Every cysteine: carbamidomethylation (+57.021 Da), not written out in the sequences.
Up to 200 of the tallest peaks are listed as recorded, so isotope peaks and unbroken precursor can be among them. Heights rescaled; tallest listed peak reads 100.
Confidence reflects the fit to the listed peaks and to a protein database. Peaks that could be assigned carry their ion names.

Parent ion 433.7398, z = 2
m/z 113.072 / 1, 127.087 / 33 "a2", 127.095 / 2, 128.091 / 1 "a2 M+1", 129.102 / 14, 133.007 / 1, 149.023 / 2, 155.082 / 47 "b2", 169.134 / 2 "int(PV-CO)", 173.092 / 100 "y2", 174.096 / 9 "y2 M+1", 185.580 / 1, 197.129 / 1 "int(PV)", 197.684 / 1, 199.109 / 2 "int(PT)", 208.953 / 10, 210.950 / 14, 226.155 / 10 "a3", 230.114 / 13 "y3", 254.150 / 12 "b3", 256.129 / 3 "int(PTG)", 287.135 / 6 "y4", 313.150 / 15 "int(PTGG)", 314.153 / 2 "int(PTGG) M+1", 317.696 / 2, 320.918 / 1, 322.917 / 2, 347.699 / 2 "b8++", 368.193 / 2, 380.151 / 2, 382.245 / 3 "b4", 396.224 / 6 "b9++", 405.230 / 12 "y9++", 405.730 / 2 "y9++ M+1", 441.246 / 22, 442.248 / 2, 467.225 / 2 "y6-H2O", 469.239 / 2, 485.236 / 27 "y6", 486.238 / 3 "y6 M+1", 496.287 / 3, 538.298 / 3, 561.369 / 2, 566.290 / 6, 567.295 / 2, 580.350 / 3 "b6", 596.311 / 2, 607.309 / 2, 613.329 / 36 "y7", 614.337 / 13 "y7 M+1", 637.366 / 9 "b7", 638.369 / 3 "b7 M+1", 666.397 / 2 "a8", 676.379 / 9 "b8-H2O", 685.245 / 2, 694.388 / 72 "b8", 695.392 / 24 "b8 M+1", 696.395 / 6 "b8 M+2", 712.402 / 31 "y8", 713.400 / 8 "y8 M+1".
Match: GPVKPTGGPG 99%
Modifications: none; Molecular formula: C38H63N11O12; Precursor mass error: -0.8 ppm; Explained intensity: 84%; Residues whose order the peaks leave open: P5-T6

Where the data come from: Sample from Homo sapiens. Method used for fragmentation: HCD.